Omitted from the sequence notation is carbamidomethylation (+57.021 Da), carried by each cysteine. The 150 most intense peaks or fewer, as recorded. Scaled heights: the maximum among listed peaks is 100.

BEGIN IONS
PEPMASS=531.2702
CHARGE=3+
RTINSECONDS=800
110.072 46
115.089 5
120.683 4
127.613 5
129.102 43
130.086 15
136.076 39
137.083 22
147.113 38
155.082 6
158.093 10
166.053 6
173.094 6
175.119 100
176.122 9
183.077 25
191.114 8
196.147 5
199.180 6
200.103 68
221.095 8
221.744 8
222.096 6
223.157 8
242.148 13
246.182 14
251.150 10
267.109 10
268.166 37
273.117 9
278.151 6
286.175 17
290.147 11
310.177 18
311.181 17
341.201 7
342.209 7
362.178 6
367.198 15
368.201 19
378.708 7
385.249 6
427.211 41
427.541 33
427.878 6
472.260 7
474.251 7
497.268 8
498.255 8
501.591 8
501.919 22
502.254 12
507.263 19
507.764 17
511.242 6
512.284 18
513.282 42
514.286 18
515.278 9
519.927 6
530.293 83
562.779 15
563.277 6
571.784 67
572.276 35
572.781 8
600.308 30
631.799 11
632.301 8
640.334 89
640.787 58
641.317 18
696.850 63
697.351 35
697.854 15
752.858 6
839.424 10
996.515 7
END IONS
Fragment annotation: 110.072 is immonium H; 158.093 is y1-NH3; 175.119 is y1; 176.122 is y1 M+1; 183.077 is b2-NH3; 200.103 is b2; 290.147 is b5++; 378.708 is y6++; 427.211 is y10+++; 427.541 is y10+++ M+1; 427.878 is y10+++ M+2; 498.255 is y8-H2O++; 507.263 is y8++; 507.764 is y8++ M+1; 562.779 is y9-H2O++; 563.277 is y9-H2O++ M+1; 571.784 is y9++; 600.308 is y5; 631.799 is y10-NH3++; 632.301 is y10-NH3++ M+1; 696.850 is y11++; 697.351 is y11++ M+1; 697.854 is y11++ M+2
Plausible peptides:
1. AQIHEQERPQAER	near certain
Precursor error: +1.6 ppm; Matched intensity: 41%; Bond coverage: 7 of 12; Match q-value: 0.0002; From protein: Protein translocase subunit SecA (secA, Q04J70); Taxon: Streptococcus pneumoniae; Neutral mass: 1590.789 Da

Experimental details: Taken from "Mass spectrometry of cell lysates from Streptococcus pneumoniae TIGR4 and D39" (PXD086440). Organisms in this study: Streptococcus pneumoniae TIGR4 and Streptococcus pneumoniae D39. The sample: strain: TIGR4; genotype: wild type; material: cell lysate; extract: size-exclusion fractions 4-5, >10 kDa, SDS-PAGE band. Digest: trypsin. The spectra were recorded on Q Exactive HF.